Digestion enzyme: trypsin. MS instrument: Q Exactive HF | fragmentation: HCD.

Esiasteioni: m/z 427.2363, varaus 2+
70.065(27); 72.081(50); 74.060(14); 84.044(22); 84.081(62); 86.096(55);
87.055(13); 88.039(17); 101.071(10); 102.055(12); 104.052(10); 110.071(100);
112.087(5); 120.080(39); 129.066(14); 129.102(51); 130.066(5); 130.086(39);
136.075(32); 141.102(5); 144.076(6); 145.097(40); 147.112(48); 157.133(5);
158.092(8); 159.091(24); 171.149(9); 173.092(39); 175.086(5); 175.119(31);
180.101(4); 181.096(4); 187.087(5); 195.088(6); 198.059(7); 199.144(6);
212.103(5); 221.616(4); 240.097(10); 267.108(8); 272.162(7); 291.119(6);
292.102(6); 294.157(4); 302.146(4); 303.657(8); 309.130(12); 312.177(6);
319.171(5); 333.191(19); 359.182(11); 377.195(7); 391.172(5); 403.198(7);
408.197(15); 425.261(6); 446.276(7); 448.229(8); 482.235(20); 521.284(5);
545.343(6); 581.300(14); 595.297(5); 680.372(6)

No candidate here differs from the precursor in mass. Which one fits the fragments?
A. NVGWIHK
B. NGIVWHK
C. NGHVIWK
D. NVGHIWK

C, i.e. NGHVIWK. Matched b and y ions: 1 for A, 1 for B, 7 for C and 5 for D.

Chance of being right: 0.95
What each peak is:
110.071,H immonium
84.081,K-NH3 immonium
86.096,L/I immonium
129.102,y1-H2O
72.081,V immonium
147.112,y1
130.086,y1-NH3
159.091,W immonium
333.191,y2
408.197,b4
87.055,a1
309.130,b3
446.276,y3
292.102,b3-NH3
144.076,a2
545.343,y4
291.119,b3-H2O
521.284,b5
391.172,b4-NH3
294.157,int. GHV